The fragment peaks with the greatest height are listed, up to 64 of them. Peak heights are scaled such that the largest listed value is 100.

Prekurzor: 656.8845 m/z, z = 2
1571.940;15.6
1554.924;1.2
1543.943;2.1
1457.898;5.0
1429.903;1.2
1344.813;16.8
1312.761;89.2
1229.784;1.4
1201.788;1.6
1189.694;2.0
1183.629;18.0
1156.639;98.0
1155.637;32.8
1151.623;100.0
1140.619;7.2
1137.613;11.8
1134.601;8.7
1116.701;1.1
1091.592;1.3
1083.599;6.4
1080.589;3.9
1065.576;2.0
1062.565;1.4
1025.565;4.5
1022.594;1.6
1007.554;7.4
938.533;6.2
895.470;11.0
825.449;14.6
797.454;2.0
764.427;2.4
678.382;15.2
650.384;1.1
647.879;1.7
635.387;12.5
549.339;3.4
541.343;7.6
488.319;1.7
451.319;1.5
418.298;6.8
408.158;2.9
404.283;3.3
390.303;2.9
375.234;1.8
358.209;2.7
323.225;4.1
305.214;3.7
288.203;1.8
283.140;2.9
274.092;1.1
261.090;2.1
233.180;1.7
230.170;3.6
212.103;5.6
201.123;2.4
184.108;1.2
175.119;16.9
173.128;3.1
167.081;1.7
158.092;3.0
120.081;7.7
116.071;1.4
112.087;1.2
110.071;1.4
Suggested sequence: [TMTpro]-IMEFLSLR (confident, 99%)
Modified residues: a TMTpro tag on the N-terminus
Molecular formula: C54[13C]7H102N12[15N]2O15S
Calculated monoisotopic mass: 1311.7545 Da
Precursor mass error: -0.1 ppm
Cleavages seen: 7 of 7
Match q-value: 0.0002
From protein: 11-beta-hydroxysteroid dehydrogenase 1 (Hsd11b1, P16232)
Position in protein: 271-278
Protein's organism: Rattus norvegicus
Neutral mass: 1311.754 Da
Stretches of unproven order: none
Ion assignments: [(112.087, "imm(R-NH3)"), (120.081, "imm(F)"), (158.092, "y1-NH3"), (175.119, "y1"), (288.203, "y2"), (305.214, "whole tag"), (358.209, "y3-NH3"), (375.234, "y3"), (390.303, "a1"), (408.158, "int. MEF"), (418.298, "b1"), (488.319, "y4"), (549.339, "b2"), (635.387, "y5"), (647.879, "precursor-H2O²⁺"), (650.384, "a3"), (678.382, "b3"), (764.427, "y6"), (797.454, "a4"), (825.449, "b4"), (895.470, "y7"), (938.533, "b5"), (1007.554, "b6-H2O"), (1025.565, "b6"), (1312.761, "precursor")]

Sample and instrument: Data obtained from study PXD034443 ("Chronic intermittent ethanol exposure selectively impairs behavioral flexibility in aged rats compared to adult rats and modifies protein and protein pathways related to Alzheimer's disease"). The sample material stems from Rattus norvegicus. Protease for the digest: trypsin. The measurements were made on Q Exactive HF.